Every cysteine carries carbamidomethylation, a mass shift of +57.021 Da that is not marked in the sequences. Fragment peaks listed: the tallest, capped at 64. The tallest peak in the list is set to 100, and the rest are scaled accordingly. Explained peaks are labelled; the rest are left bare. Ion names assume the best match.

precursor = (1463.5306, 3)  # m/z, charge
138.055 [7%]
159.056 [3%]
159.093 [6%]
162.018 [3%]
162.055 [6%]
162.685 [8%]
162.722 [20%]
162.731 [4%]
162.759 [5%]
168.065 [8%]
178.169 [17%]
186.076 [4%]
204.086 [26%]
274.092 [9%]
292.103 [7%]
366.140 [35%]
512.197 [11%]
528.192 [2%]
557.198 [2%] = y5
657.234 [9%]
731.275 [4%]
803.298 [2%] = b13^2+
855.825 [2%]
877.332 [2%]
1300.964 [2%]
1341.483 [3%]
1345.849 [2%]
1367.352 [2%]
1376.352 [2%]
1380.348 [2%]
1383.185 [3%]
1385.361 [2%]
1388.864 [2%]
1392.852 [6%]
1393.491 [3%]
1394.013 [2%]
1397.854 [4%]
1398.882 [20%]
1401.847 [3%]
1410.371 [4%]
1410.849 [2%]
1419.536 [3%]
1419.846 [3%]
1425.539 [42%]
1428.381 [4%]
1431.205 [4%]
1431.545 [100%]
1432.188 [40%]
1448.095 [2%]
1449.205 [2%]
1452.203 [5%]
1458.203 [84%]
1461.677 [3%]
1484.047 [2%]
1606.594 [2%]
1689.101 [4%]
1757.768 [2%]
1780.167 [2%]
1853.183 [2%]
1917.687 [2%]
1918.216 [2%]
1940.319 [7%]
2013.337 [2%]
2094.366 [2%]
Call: EEEEEGEKEEEEEGQEEEEEEDEGVKS(ph)DQAEEGGS(ph)EK (prob. 0.35)
Neutral mass: 4387.570 Da

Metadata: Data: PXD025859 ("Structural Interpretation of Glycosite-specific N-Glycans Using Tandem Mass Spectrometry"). Sample details: organism: Mus musculus; material: brain; treatment: untreated; extract: C18 desalting, MAX then HILIC glycopeptide enrichment. Digestion enzyme: trypsin. The mass spectrometer used was Orbitrap Fusion Lumos, with HCD as the fragmentation method.